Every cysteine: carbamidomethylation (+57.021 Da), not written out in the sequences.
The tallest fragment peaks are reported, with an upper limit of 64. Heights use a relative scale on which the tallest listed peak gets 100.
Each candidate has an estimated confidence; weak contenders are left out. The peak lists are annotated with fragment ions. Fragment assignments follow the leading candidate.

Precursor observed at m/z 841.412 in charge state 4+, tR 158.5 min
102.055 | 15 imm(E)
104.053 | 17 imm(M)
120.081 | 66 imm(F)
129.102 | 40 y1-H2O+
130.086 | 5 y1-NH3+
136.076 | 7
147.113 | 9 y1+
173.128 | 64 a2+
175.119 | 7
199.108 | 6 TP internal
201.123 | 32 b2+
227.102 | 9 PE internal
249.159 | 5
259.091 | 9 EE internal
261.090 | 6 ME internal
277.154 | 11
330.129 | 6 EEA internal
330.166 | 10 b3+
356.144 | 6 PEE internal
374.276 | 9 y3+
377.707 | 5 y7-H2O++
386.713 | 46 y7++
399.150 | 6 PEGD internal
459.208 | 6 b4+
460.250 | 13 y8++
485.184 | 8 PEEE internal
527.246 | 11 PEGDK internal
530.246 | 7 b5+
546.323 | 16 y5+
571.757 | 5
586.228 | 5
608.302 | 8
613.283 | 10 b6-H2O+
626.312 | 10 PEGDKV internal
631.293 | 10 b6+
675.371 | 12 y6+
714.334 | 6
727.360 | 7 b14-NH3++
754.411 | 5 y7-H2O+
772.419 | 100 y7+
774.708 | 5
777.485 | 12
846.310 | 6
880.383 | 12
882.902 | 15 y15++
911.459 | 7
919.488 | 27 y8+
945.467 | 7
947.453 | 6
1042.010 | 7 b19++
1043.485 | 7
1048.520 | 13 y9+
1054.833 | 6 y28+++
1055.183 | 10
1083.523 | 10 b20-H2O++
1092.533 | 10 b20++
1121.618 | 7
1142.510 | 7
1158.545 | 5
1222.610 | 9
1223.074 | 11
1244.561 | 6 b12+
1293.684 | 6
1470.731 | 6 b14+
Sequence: SLEEATPSKEGDILKPEEETMEFPEGDKVK (99%)
Calculated mass: 3361.6123 Da
Explained intensity: 80%
Bond coverage: 17 of 29
From protein: Thioredoxin domain-containing protein 2 (TXNDC2, Q86VQ3)
Location: 422-451
Species: Homo sapiens
Precursor neutral mass: 3361.619 Da
Order taken from the database: S1-L2, P7-D12, P16-E19, G26-D27, K28-V29

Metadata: The sample under study is from Homo sapiens. Sample details: material: ejaculated spermatozoa. The protein sample was treated with trypsin for digestion. These are HCD spectra.